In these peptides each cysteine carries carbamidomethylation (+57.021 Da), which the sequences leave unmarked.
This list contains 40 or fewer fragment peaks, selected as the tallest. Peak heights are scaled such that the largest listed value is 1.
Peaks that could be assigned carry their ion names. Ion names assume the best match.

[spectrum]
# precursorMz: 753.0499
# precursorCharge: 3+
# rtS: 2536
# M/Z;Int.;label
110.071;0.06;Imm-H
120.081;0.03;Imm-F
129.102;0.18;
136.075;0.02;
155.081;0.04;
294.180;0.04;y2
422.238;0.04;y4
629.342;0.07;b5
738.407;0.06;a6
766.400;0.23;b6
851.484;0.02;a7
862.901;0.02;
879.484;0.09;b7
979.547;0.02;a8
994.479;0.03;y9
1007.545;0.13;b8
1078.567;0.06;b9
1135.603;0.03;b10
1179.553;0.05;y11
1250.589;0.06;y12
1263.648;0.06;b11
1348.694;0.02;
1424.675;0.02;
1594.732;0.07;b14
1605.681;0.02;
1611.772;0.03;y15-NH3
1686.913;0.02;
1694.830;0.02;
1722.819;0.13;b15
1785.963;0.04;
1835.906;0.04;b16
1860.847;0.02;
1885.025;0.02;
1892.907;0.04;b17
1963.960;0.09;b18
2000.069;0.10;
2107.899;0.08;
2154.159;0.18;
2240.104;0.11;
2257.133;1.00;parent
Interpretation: MREIVHIQAGQCGNQIGAKF
Match confidence: possible
Not ruled out: MREIVHLQAGQCGNQIGAKF (possible)
The sequence fits with Ile and with Leu.
Precursor neutral mass: 2256.128 Da

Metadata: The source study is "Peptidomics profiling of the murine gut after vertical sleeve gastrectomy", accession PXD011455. Derived from Mus musculus. Experimental condition: extract: 80% acetonitrile supernatant, HLB solid phase extraction, reduced and alkylated peptides. No protease was used to prepare these peptides. Data acquired on Q Exactive.